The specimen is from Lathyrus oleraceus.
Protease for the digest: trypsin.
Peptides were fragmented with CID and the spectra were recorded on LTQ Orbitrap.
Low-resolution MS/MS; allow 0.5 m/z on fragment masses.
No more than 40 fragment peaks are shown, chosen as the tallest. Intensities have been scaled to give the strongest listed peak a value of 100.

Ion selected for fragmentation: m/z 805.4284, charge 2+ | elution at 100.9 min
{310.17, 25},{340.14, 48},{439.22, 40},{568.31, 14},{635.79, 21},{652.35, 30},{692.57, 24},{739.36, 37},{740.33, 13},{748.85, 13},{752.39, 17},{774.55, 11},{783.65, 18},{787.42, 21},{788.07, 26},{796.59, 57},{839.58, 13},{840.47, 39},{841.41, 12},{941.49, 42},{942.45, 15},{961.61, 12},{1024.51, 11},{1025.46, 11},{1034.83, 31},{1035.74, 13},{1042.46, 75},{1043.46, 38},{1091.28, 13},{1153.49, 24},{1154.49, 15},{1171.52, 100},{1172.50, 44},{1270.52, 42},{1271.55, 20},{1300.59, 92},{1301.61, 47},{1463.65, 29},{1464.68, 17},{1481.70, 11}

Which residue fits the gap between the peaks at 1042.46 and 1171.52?
Here the gap is 129.06, a match for glutamate (E) with its residue mass of 129.04.

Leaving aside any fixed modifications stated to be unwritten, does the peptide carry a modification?
Yes. To be listed: acetylation on the N-terminus.

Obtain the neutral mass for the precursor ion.
Using (m/z − 1.00728) × 2, the mass is 1608.842 Da.

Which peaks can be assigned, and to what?
y2 at 310.17, b3 at 340.14, y3 or b4 at 439.22, b5 at 568.31, y11(2+) at 635.79, y5 at 652.35, y12(2+) at 692.57, y6 at 739.36, y6 M+1 at 740.33, y13(2+) at 748.85, b7-18 at 752.39, precursor-18(2+) at 796.59, y7 at 840.47, y7 M+1 at 841.41, y8 at 941.49, y8 M+1 at 942.45, y9-18 at 1024.51, y9-17 at 1025.46, y9 at 1042.46, y9 M+1 at 1043.46, y10-18 or b11-18 at 1153.49, y10 at 1171.52, y10 M+1 at 1172.50, y11 at 1270.52, y11 M+1 at 1271.55, b12 at 1300.59, b12 M+1 at 1301.61, b13 at 1463.65, b13 M+1 at 1464.68

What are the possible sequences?
1. (ac)-ALLVETTTSGREYK [very high]

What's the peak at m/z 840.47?
It is y7 at m/z 840.47: the last 7 residues (TSGREYK), charge 1+.